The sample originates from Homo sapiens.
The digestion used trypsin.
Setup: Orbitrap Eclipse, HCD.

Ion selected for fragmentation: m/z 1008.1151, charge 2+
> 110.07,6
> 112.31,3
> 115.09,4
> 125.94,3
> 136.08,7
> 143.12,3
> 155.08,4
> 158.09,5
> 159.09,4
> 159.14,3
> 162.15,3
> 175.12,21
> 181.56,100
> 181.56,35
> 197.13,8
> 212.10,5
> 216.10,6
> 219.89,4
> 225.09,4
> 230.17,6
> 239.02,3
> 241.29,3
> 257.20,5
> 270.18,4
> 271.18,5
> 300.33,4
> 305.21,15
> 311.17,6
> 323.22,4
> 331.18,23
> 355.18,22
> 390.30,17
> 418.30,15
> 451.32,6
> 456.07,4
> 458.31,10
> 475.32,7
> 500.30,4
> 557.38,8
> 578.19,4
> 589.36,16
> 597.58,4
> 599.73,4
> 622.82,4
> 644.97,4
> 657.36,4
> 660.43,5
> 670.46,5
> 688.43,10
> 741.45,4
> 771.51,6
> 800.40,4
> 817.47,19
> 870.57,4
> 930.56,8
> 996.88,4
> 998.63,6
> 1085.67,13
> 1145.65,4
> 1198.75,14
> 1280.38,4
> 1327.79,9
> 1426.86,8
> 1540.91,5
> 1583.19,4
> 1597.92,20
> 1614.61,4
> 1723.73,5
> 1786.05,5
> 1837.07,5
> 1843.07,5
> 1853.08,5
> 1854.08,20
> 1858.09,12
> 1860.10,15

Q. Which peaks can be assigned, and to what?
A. 175.12 [y1 +R]; 458.31 [y4 +GII]; 557.38 [y5 +V]; 670.46 [y6 +I]; 771.51 [y7 +T]; 870.57 [y8 +V]; 998.63 [y9 +Q]; 1085.67 [y10 +S]; 1198.75 [y11 +I]; 1327.79 [y12 +E]; 1426.86 [y13 +V]; 1540.91 [y14 +N]; 1597.92 [y15 +G]; 418.30 [b1 +(+304.21)-I]; 475.32 [b2 +G]; 589.36 [b3 +N]; 688.43 [b4 +V]; 817.47 [b5 +E]; 930.56 [b6 +I]; 1145.65 [b8 +SQ]; 158.09 [y1-NH3]; 271.18 [y2-NH3]; 390.30 [a1]; 660.43 [a4]; 270.18 [int IVG]; 305.21 [tag ion]

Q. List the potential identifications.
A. (+304.21)-IGNVEISQVTIVGIIR
Match confidence: 0.99

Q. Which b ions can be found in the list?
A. b1, b2, b3, b4, b5, b6 and b8.